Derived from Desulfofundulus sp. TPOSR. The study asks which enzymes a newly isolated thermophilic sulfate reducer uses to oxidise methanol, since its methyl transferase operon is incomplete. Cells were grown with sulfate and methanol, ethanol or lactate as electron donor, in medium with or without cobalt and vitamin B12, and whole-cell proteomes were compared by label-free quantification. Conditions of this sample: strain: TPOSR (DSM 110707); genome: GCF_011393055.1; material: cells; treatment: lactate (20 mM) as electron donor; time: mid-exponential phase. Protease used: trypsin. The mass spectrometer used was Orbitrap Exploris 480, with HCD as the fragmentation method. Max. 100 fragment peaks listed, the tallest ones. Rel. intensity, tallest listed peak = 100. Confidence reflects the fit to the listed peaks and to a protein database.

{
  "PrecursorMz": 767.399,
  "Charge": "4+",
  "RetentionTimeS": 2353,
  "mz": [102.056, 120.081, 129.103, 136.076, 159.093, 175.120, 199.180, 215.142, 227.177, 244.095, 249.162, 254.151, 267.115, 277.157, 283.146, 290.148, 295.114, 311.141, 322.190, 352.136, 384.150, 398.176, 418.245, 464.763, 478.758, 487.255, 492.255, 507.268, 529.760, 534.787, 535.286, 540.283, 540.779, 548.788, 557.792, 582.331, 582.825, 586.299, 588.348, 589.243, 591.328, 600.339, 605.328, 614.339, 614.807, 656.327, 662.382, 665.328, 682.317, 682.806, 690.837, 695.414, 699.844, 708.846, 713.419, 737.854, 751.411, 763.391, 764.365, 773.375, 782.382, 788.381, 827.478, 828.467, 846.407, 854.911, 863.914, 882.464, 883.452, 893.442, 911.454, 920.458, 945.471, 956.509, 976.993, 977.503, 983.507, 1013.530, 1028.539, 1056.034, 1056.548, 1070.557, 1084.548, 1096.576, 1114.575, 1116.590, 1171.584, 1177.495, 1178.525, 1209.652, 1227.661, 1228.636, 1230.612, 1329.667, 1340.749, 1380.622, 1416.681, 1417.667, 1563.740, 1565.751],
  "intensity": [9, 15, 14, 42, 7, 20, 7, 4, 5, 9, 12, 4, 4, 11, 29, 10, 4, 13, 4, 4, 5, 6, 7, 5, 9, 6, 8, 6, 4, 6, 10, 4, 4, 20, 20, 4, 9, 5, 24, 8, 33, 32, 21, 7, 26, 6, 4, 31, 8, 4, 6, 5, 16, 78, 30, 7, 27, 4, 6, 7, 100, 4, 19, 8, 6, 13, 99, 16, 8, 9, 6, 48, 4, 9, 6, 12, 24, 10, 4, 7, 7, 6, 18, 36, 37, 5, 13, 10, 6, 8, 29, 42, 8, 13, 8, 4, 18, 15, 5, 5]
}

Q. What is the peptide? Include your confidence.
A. KAASELINEGTLIYFSTGSTTMYGLKDR
P(correct): 99%

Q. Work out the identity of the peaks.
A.
- y1, 175.120
- y2, 290.148
- y3, 418.245
- y5, 588.348
- y6, 751.411
- y7, 882.464
- y8, 983.507
- y8++, 492.255
- y9, 1084.548
- y10, 1171.584
- y10++, 586.299
- y11++, 614.807
- y12, 1329.667
- y12++, 665.328
- y13, 1416.681
- y13++, 708.846
- y14, 1563.740
- y14++, 782.382
- y15++, 863.914
- y16++, 920.458
- y17++, 976.993
- y19++, 1056.034
- b5, 487.255
- b6, 600.339
- b7, 713.419
- b8, 827.478
- b9, 956.509
- b9++, 478.758
- b10, 1013.530
- b10++, 507.268
- b11, 1114.575
- b11++, 557.792
- b12, 1227.661
- b12++, 614.339
- b13, 1340.749
- y12-H2O++, 656.327
- y13-H2O++, 699.844
- y14-H2O++, 773.375
- y15-H2O++, 854.911
- y16-H2O++, 911.454
- b3-NH3, 254.151
- b6-H2O, 582.331
- b7-H2O, 695.414
- b11-H2O, 1096.576
- b11-H2O++, 548.788
- b12-H2O, 1209.652
- b12-H2O++, 605.328
- internal-LI-CO, 199.180
- internal-TL, 215.142
- internal-LI, 227.177
- internal-NE, 244.095
- internal-IY-CO, 249.162
- internal-MY-CO, 267.115
- internal-IY, 277.157
- internal-YF-CO, 283.146
- internal-MY, 295.114
- internal-YF, 311.141
- internal-MYG, 352.136
- internal-YFS, 398.176
- imm(E), 102.056
- imm(F), 120.081
- imm(Y), 136.076

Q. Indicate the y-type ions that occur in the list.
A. y1, y2, y3, y5, y6, y7, y8, y9, y10, y11, y12, y13, y14, y15, y16, y17 and y19.

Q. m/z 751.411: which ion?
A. mz=751.411; ion=y6; description=the last 6 residues (YGLKDR), charge 1+

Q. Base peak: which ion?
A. m/z 782.382 is identified as y14++, representing the last 14 residues (FSTGSTTMYGLKDR), charge 2+.